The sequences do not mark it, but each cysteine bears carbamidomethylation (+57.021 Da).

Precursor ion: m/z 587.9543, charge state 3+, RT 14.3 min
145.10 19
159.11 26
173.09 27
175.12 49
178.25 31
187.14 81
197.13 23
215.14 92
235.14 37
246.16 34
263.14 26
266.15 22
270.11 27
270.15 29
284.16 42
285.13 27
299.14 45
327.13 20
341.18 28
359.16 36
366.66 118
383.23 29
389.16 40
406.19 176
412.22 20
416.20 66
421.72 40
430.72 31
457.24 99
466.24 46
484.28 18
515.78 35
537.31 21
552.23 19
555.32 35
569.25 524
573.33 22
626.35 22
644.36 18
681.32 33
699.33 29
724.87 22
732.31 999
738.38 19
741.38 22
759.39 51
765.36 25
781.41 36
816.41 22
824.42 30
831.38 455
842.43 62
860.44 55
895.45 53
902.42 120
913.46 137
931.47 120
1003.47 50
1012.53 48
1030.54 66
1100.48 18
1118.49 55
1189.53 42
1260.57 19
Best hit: not identified
Measured neutral mass: 1760.841 Da

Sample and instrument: The biological source of the sample is Homo sapiens. Enzymatic digestion was performed using trypsin. The mass spectrometer used was Orbitrap Fusion Lumos, with HCD as the fragmentation method.